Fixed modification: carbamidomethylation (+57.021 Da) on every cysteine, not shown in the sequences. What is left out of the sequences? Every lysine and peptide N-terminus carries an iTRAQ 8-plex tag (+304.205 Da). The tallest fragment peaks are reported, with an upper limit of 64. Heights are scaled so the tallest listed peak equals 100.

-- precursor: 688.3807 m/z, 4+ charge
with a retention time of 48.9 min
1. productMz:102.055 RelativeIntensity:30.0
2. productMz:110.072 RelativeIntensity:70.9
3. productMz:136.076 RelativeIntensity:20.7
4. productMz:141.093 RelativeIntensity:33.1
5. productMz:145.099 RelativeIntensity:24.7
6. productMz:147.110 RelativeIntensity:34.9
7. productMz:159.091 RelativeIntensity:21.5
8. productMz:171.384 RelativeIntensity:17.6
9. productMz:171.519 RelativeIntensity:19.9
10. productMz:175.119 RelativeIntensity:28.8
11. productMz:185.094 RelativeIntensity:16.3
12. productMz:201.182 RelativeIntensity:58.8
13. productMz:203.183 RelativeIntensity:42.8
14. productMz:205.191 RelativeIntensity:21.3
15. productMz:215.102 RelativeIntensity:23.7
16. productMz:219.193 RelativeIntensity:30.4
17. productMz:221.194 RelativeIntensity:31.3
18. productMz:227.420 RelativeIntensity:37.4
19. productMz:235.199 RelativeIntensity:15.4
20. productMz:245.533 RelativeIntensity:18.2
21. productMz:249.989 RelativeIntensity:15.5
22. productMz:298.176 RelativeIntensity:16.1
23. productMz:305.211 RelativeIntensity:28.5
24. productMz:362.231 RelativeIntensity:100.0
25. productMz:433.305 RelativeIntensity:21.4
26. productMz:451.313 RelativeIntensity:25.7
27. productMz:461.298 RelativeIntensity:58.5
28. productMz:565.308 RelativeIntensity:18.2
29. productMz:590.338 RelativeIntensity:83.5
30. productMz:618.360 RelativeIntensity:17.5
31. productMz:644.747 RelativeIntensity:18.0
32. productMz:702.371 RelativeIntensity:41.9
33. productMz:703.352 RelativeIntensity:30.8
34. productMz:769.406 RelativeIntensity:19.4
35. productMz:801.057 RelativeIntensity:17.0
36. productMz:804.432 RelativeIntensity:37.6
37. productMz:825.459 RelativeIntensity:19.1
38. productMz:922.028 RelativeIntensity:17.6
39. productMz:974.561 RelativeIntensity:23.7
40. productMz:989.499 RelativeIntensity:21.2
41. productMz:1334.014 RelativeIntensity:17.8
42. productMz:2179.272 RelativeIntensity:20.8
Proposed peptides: {"GVEVDPSLIKDTWHQVYR": "99%"}
Error: -2.8 ppm; Neutral mass: 2749.494 Da; Order not fixed by the main ion series: V4-D5, P6-L8, I9-D11, T12-W13, Q15-Y17
Peak labels: Imm-E = 102.06 | Imm-H = 110.07 | Imm-Y = 136.08 | Imm-W = 159.09 | y1 = 175.12 | int PS = 185.09 | int VD = 215.10 | int PSL = 298.18 | tag ion = 305.21 | b1 = 362.23 | a2 = 433.31 | b2 = 461.30 | y4 = 565.31 | b3 = 590.34 | y5 = 702.37 | b5 = 804.43 | y10²⁺ = 825.46 | y7 = 989.50

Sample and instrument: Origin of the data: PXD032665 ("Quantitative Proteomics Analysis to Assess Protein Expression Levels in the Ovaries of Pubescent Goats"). The sample was sourced from Capra hircus. Sample conditions: strain: Anhui white goat; material: ovary; itraq mix: prepubertal and pubertal ovaries. Protease used: trypsin. Mass spectrometer: Q Exactive HF.